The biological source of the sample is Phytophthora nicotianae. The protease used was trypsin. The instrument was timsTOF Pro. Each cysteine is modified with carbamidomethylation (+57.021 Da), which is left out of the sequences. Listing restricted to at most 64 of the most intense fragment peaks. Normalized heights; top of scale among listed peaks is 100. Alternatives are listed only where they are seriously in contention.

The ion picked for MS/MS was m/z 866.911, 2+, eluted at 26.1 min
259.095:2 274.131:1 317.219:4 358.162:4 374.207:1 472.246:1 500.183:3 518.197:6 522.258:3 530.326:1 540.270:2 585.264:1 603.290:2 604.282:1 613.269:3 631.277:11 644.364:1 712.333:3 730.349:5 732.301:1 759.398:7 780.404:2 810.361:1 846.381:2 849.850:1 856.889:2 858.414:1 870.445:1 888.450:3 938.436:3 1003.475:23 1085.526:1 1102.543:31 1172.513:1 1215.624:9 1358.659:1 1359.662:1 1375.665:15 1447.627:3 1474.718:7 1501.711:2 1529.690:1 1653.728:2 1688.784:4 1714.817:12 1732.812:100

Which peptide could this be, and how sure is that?
EEVCIVDEDNNVIGK (99%)

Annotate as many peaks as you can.
parent at 1732.812, y10 at 1102.543, y9 at 1003.475, y12 at 1375.665, b5 at 631.277, y11 at 1215.624, y7 at 759.398, y13 at 1474.718, b4 at 518.197, b6 at 730.349, b3 at 358.162, y3 at 317.219, b5-18 at 613.269, b4-18 at 500.183, y8 at 888.450, b6-18 at 712.333, b2 at 259.095, y8-18 at 870.445, y6 at 644.364, y5 at 530.326, b13 at 1529.690, y10-17 at 1085.526

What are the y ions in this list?
y3, y5, y6, y7, y8, y9, y10, y11, y12 and y13.